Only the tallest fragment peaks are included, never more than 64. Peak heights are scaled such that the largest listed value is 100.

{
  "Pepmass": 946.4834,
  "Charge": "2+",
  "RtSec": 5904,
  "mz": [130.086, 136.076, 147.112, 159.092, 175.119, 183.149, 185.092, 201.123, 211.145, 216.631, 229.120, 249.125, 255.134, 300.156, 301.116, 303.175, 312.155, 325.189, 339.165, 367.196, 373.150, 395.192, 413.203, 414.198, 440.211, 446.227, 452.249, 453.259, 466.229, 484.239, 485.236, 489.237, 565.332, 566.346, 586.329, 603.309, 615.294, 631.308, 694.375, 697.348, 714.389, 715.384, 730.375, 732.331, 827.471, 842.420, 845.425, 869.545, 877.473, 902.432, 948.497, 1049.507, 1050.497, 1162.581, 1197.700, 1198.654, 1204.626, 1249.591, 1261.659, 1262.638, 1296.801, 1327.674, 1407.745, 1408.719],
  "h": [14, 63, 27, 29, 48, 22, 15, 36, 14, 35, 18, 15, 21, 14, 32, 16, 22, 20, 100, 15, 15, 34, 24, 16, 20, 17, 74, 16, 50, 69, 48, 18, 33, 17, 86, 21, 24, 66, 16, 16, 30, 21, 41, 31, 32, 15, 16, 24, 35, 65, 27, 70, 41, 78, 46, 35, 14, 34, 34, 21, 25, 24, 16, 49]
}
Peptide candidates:
  (+26.02)-VEGTAFVIFGIQDGEQR (prob. 90%)
Monoisotopic mass: 1890.9476 Da
Bonds covered: 12 of 16
Protein: Complement C3 (C3, P01024)
Position in protein: 265-281
Taxon: Homo sapiens
Order not shown by the fragments: V1-E2, G10-I11, Q12-D13, G14-E15
Peak labels:
ion	m/z
y1	175.119
y2	303.175
y4	489.237
y6	732.331
y8	902.432
y9	1049.507
y10	1162.581
y11	1261.659
y12	1408.719
b2	255.134
b3	312.155
b4	413.203
b5	484.239
b6	631.308
b7	730.375
b4-H2O	395.192
b5-H2O	466.229
a6	603.309
internal QDG	301.116
internal GIQD	414.198

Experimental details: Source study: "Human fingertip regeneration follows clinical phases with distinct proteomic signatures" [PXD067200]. The sample was taken from Homo sapiens. Conditions of this sample: material: wound fluid; clinical group: fingertip amputation wound; treatment: silicone finger cap. Digested with trypsin. The instrument was Q Exactive HF.